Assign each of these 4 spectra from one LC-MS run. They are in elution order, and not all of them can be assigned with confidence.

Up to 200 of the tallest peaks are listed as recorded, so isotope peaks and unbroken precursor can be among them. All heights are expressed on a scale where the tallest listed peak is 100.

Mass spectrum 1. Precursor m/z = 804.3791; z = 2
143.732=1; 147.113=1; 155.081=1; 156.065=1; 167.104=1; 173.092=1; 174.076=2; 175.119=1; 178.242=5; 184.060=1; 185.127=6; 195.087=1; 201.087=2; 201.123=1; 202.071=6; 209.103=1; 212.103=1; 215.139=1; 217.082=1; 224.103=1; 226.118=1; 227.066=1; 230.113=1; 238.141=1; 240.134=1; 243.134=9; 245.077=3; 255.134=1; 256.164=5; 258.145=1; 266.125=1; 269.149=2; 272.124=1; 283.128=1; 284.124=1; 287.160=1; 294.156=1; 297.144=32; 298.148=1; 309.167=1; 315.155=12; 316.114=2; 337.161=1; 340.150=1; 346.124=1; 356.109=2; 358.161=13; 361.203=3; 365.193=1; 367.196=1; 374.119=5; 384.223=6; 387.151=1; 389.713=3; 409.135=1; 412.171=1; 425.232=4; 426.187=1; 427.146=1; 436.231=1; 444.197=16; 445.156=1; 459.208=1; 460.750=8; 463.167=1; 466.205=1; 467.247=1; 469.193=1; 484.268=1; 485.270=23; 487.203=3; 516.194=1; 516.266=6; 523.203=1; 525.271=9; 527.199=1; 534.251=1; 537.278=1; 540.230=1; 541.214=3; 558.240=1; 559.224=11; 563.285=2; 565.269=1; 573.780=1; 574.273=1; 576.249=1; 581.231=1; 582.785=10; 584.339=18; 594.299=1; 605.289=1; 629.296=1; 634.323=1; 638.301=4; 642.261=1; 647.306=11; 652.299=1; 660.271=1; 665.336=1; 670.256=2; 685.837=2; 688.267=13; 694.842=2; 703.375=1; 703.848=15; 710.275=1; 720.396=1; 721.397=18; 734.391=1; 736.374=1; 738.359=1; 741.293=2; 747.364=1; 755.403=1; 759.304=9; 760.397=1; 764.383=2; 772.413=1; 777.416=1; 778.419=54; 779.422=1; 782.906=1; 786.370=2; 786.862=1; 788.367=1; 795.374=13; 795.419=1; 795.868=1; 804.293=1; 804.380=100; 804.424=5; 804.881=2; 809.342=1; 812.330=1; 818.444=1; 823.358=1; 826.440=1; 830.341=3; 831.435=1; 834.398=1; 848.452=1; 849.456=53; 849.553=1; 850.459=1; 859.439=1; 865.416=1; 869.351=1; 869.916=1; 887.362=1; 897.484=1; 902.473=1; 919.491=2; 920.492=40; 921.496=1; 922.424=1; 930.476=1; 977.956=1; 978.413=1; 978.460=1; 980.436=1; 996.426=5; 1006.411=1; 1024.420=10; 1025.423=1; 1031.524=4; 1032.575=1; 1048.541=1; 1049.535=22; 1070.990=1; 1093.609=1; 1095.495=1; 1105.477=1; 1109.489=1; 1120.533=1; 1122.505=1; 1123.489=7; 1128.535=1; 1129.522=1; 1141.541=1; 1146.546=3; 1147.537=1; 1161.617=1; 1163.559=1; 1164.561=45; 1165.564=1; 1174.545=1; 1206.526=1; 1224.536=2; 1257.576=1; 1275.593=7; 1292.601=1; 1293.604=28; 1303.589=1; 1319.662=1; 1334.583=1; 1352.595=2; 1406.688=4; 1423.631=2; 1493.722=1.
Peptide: no confident match
Observed mass: 1606.744 Da

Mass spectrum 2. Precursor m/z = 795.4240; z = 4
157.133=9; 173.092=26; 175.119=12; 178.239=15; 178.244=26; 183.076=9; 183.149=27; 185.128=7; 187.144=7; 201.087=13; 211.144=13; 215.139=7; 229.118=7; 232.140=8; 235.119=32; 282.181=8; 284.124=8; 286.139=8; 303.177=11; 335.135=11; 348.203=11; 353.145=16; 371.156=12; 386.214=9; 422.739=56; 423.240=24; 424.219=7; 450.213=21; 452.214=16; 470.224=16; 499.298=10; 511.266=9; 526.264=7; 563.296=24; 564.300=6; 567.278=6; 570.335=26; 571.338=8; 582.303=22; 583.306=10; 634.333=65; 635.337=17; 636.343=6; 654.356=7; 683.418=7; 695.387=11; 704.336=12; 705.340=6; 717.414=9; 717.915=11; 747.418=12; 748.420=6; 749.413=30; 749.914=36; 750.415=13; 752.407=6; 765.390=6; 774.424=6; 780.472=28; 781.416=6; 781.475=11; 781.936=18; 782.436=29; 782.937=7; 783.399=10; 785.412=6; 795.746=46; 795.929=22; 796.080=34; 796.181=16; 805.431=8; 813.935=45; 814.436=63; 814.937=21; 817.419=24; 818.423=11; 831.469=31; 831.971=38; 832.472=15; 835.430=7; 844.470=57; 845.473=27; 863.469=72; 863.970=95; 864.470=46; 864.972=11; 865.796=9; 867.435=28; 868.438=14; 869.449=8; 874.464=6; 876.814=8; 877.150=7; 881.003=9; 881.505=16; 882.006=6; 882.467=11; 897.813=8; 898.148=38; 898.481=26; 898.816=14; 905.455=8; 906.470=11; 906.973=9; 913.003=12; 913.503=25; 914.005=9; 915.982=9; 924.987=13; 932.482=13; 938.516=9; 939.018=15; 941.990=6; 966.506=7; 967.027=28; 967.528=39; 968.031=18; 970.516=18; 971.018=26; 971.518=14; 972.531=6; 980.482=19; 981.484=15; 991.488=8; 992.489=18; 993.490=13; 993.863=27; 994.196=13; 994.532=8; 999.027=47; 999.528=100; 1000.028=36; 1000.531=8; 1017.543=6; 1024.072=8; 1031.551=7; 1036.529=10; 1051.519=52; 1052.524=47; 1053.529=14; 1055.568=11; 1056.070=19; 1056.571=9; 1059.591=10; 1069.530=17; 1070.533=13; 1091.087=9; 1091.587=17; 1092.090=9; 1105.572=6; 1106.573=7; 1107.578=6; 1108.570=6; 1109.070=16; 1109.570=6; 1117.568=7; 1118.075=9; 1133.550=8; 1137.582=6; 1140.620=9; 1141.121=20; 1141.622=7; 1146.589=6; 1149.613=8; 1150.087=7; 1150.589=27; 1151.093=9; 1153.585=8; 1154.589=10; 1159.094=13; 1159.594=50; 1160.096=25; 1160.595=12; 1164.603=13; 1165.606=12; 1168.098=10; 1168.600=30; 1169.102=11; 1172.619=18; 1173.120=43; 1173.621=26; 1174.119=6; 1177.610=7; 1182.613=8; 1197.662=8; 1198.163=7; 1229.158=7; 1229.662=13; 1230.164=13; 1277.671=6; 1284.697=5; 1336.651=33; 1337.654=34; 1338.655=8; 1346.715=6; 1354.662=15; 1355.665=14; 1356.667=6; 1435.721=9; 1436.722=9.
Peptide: EATSVPHIYAIGDVVEGRPELTPIAIM(ox)AGR
Conf.: 90%
Monoisotopic mass: 3177.6492 Da | Share of listed intensity explained: 72% | Source protein: Thioredoxin reductase 2, mitochondrial (TXNRD2, Q9NNW7) | Observed mass: 3177.667 Da | Residues whose order the peaks leave open: E1-A2, T3-V5, P6-H7, G17-R18, P19-L21
Assigned peaks: 173.092 (a_2) | 175.119 (y_1) | 183.076 (b_2-H2O) | 201.087 (b_2) | 232.140 (y_2) | 282.181 (internal PIA) | 284.124 (b_3-H2O) | 286.139 (internal IGD) | 303.177 (y_3) | 348.203 (internal PHI) | 371.156 (b_4-H2O) | 386.214 (y_4-CH4SO) | 422.739 (y_8++) | 423.240 (y_8++ 13C) | 450.213 (y_4) | 470.224 (b_5-H2O) | 499.298 (y_5-CH4SO) | 511.266 (internal PHIY) | 526.264 (b_10-H2O++) | 563.296 (y_5) | 564.300 (y_5 13C) | 567.278 (b_6-H2O) | 570.335 (y_6-CH4SO) | 571.338 (y_6-CH4SO 13C) | 582.303 (internal PHIYA) | 583.306 (internal PHIYA 13C) | 634.333 (y_6) | 635.337 (y_6 13C) | 636.343 (y_6 13C2) | 683.418 (y_7-CH4SO) | 695.387 (internal PHIYAI) | 704.336 (b_7-H2O) | 705.340 (b_7-H2O 13C) | 717.414 (y_14-CH4SO++) | 717.915 (y_14-CH4SO++ 13C) | 747.418 (y_7) | 748.420 (y_7 13C) | 749.413 (y_14++) | 749.914 (y_14++ 13C) | 750.415 (y_14++ 13C2) | 780.472 (y_8-CH4SO) | 781.475 (y_8-CH4SO 13C) | 781.936 (y_15-CH4SO++) | 782.436 (y_15-CH4SO++ 13C) | 782.937 (y_15-CH4SO++ 13C2) | 813.935 (y_15++) | 814.436 (y_15++ 13C) | 814.937 (y_15++ 13C2) | 817.419 (b_8-H2O) | 818.423 (b_8-H2O 13C) | 831.469 (y_16-CH4SO++) | 831.971 (y_16-CH4SO++ 13C) | 832.472 (y_16-CH4SO++ 13C2) | 835.430 (b_8) | 844.470 (y_8) | 845.473 (y_8 13C) | 863.469 (y_16++) | 863.970 (y_16++ 13C) | 864.470 (y_16++ 13C2) | 864.972 (y_16++ 13C3) | 881.003 (y_17-CH4SO++) | 881.505 (y_17-CH4SO++ 13C) | 882.006 (y_17-CH4SO++ 13C2) | 897.813 (y_25+++) | 913.003 (y_17++) | 913.503 (y_17++ 13C) | 914.005 (y_17++ 13C2) | 938.516 (y_18-CH4SO++) | 939.018 (y_18-CH4SO++ 13C) | 967.027 (y_19-CH4SO++) | 967.528 (y_19-CH4SO++ 13C) | 968.031 (y_19-CH4SO++ 13C2) | 970.516 (y_18++) | 971.018 (y_18++ 13C) | 971.518 (y_18++ 13C2) | 980.482 (b_9-H2O) | 981.484 (b_9-H2O 13C) | 999.027 (y_19++) | 999.528 (y_19++ 13C) | 1000.028 (y_19++ 13C2) | 1000.531 (y_19++ 13C3) | 1051.519 (b_10-H2O) | 1052.524 (b_10-H2O 13C) | 1053.529 (b_10-H2O 13C2) | 1055.568 (y_20++) | 1056.070 (y_20++ 13C) | 1056.571 (y_20++ 13C2) | 1069.530 (b_10) | 1070.533 (b_10 13C) | 1091.087 (y_21++) | 1091.587 (y_21++ 13C) | 1092.090 (y_21++ 13C2) | 1108.570 (b_21-H2O++) | 1109.070 (b_21-NH3++) | 1109.570 (b_21-NH3++ 13C) | 1117.568 (b_21++) | 1118.075 (b_21++ 13C) | 1140.620 (y_22-CH4SO++) | 1141.121 (y_22-CH4SO++ 13C) | 1141.622 (y_22-CH4SO++ 13C2) | 1159.094 (b_22-H2O++) | 1159.594 (b_22-NH3++) | 1160.096 (b_22-NH3++ 13C) | 1160.595 (b_22-NH3++ 13C2) | 1164.603 (b_11-H2O) | 1165.606 (b_11-H2O 13C) | 1168.098 (b_22++) | 1172.619 (y_22++) | 1173.120 (y_22++ 13C) | 1173.621 (y_22++ 13C2) | 1174.119 (y_22++ 13C3) | 1182.613 (b_11) | 1229.158 (y_23++) | 1229.662 (y_23++ 13C) | 1230.164 (y_23++ 13C2) | 1284.697 (y_12) | 1336.651 (b_13-H2O) | 1337.654 (b_13-H2O 13C) | 1338.655 (b_13-H2O 13C2) | 1354.662 (b_13) | 1355.665 (b_13 13C) | 1356.667 (b_13 13C2) | 1435.721 (b_14-H2O) | 1436.722 (b_14-H2O 13C)

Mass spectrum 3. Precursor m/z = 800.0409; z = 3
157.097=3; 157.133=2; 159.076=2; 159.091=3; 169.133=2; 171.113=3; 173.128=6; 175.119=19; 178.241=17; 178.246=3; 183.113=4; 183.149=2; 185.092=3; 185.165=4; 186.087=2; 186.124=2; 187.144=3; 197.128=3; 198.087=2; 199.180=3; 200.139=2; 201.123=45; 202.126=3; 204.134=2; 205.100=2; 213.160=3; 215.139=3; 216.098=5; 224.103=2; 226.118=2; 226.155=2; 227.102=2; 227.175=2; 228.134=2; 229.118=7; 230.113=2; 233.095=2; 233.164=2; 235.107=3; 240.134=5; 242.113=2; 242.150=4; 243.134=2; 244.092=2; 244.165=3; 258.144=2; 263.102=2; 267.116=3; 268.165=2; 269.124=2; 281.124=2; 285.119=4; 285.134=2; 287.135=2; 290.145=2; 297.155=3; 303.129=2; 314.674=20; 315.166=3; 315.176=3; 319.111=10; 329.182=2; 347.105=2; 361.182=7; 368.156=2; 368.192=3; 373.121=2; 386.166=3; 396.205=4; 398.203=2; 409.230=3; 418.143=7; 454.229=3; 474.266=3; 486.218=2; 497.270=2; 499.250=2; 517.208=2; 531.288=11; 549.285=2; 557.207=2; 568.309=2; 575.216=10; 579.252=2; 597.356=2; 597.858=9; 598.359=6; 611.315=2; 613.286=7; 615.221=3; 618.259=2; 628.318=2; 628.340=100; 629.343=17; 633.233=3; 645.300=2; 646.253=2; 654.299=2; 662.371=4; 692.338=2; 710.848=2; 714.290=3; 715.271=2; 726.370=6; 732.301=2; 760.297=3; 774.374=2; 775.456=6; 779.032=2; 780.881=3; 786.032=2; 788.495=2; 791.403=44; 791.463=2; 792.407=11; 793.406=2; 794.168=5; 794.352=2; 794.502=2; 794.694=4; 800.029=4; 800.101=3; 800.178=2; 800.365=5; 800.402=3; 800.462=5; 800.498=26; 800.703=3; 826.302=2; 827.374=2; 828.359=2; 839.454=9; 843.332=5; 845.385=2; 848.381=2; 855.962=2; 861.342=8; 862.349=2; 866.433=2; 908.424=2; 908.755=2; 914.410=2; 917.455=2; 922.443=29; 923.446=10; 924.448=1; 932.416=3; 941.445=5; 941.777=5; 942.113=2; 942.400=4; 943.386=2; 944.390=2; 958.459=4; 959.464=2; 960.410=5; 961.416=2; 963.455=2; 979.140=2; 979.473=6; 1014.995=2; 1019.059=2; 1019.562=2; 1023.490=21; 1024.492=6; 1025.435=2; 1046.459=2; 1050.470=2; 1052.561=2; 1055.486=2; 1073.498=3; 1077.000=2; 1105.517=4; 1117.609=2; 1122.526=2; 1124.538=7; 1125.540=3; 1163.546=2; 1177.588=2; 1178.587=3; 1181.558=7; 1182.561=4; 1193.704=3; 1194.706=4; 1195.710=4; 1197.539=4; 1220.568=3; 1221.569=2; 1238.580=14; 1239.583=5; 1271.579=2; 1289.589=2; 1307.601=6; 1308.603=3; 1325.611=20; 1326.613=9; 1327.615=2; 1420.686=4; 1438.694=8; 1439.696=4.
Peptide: no peptide assigned
Observed mass: 2397.101 Da

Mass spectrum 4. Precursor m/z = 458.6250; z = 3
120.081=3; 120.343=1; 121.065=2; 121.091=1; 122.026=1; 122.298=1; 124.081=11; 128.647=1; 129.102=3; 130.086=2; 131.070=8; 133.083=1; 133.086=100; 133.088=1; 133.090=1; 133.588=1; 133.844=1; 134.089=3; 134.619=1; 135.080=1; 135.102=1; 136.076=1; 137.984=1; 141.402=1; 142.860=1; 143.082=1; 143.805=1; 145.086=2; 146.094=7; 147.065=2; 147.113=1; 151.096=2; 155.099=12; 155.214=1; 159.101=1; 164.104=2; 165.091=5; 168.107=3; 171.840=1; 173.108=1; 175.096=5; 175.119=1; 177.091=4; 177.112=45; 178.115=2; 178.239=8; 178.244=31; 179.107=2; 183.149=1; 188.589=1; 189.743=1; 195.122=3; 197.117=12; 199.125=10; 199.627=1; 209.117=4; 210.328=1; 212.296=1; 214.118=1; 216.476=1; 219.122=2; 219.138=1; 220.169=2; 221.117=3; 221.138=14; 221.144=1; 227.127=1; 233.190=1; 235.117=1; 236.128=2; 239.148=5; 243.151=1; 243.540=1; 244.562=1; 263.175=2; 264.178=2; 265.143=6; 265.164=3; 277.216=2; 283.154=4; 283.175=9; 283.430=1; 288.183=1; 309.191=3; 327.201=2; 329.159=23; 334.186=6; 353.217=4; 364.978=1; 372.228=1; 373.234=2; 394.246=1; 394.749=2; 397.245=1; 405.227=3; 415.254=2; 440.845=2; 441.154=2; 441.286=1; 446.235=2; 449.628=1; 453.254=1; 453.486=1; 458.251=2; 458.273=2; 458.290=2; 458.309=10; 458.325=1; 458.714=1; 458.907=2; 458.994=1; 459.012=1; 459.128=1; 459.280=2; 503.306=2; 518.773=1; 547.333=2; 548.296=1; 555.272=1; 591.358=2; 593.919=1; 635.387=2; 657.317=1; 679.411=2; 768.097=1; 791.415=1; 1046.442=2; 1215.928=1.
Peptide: unidentified
Observed mass: 1372.853 Da

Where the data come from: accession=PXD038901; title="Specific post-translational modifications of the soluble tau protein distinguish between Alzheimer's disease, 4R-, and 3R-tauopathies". The sample was sourced from Homo sapiens. Sample details: material: post mortem brain cortex. The digesting enzyme was trypsin. Fragmentation by HCD; spectra measured on Orbitrap Fusion Lumos.